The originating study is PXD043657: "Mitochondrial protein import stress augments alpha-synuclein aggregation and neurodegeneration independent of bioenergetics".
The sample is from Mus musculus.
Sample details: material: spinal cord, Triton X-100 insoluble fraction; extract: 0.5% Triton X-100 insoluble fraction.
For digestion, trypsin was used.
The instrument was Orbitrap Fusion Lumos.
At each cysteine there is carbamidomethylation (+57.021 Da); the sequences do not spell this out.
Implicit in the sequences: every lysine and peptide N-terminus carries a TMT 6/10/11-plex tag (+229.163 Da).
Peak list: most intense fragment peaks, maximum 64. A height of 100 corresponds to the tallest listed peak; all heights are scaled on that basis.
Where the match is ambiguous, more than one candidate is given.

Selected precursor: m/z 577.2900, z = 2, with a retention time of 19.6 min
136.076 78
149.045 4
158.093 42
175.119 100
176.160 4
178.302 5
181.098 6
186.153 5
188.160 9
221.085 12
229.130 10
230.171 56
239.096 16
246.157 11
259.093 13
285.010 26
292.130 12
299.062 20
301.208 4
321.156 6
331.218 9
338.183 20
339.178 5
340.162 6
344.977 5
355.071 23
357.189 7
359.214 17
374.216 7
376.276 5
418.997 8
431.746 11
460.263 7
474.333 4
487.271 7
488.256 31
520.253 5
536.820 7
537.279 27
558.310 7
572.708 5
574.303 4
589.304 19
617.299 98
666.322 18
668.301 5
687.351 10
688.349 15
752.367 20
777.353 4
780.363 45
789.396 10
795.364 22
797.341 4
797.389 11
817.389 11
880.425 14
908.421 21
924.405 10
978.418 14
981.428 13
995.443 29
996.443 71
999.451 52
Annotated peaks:
175.119 y1 +R
246.157 y2 +A
374.216 y3 +Q
537.279 y4 +Y
666.322 y5 +E
795.364 y6 +E
359.214 b1 +E
488.256 b2 +E
617.299 b3 +E
780.363 b4 +Y
908.421 b5 +Q
158.093 y1-NH3
229.130 y2-NH3
357.189 y3-NH3
520.253 y4-NH3
777.353 y6-H2O
331.218 a1
460.263 a2
589.304 a3
752.367 a4
880.425 a5
259.093 int(EE)
292.130 int(YQ)
136.076 imm. Y
230.171 tag ion
Best match: EEEYQAR
Confidence: near certain
Not ruled out: none
PTMs: only the fixed ones
Theoretical neutral mass: 1152.5614 Da
Precursor mass error: +3.5 ppm
Bond coverage: 6 of 6
Protein: Regulating synaptic membrane exocytosis protein 2 (Rims2, Q9EQZ7)
Location: 366-372
Organism: Mus musculus
Apparently also in the isolation window: QESNEYR [z=2] - y2 338.183, b2 487.271, b3 574.303, y5 668.301, b4 688.349, y6 797.341, b5 817.389